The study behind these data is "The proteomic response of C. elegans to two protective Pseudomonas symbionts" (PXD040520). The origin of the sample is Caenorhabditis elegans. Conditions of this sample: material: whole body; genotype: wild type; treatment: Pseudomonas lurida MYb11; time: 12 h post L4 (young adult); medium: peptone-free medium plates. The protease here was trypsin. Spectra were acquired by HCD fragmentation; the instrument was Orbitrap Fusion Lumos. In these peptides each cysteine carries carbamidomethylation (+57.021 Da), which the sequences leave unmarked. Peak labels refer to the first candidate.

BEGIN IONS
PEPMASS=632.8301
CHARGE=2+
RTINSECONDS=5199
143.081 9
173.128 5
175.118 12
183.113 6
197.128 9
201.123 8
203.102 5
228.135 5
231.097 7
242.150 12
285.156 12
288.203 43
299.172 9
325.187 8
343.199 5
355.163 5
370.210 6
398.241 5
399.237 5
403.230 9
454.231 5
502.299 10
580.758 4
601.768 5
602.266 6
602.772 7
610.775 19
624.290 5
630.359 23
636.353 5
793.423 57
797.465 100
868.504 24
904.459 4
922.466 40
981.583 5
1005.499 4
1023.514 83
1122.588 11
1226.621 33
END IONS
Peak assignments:
m/z 175.118: y(1)
m/z 288.203: y(2)
m/z 403.230: y(3)
m/z 502.299: y(4)
m/z 630.359: y(5)
m/z 793.423: y(6)
m/z 922.466: y(7)
m/z 1023.514: y(8)
m/z 1122.588: y(9)
m/z 143.081: b(2)
m/z 242.150: b(3)
m/z 343.199: b(4)
m/z 904.459: y(7)-H2O
m/z 1005.499: y(8)-H2O
m/z 325.187: b(4)-H2O
m/z 454.231: b(5)-H2O
m/z 173.128: int VT-CO
m/z 183.113: int VT-H2O
m/z 201.123: int VT
m/z 203.102: int TE-CO
m/z 228.135: int QV
m/z 231.097: int TE
Candidate peptides:
1. AAVTEYQVDIR, probability 99%
Chemical formula: C55H89N15O19
Theoretical neutral mass: 1263.6459 Da
Mass error: -0.2 ppm
Share of listed intensity explained: 59%
Backbone bonds with an ion: 9 of 10
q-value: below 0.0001
Protein match: Fibronectin type-III domain-containing protein (let-805, Q9UB28)
Residues: 703-713
Order not shown by the fragments: none
Probable second peptide in the scan: VANLAPGQVLQR (2+), giving b(3) 285.156, b(4) 398.241, y(7) 797.465, y(8) 868.504, y(9) 981.583